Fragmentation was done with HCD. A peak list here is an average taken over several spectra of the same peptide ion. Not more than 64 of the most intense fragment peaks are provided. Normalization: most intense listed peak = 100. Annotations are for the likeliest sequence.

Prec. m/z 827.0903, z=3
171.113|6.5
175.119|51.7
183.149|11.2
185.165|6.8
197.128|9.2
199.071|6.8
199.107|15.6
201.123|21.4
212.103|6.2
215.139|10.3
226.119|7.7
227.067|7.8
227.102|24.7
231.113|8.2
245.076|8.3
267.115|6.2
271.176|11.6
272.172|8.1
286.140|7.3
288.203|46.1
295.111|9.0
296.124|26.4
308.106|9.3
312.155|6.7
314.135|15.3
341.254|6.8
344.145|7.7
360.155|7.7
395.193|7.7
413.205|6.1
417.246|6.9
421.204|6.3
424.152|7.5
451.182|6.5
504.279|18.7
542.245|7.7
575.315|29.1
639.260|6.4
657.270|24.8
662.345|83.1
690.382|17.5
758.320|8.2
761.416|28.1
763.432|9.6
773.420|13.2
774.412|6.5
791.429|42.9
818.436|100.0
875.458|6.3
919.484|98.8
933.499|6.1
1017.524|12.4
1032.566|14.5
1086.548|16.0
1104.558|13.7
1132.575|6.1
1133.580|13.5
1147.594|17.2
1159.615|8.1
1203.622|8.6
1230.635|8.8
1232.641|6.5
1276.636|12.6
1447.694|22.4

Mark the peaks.
171.113 is internal TP-28, 175.119 is y1, 197.128 is internal IT-18, 199.107 is internal TP, 215.139 is internal IT, 227.067 is internal ED-18, 227.102 is internal PE, 245.076 is internal ED, 271.176 is y2-17, 286.140 is internal VEG, 288.203 is y2, 296.124 is internal PES-18, 314.135 is internal PES, 341.254 is b3, 344.145 is internal VED, 413.205 is internal PESV, 417.246 is y3, 451.182 is internal EGYT, 504.279 is y4, 542.245 is internal PESVE, 575.315 is y5, 657.270 is internal PESVED, 662.345 is y6, 690.382 is b6, 761.416 is y7, 763.432 is a7, 773.420 is b7-18, 774.412 is b7-18 M+1, 791.429 is b7, 818.436 is y8, 919.484 is y9, 1017.524 is b9, 1032.566 is y10, 1086.548 is b10-18, 1104.558 is b10, 1147.594 is y11, 1203.622 is b11, 1276.636 is y12, 1447.694 is b13

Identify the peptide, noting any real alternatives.
KIVEGYTPESVEDITGVSASEIR
Confidence: 99%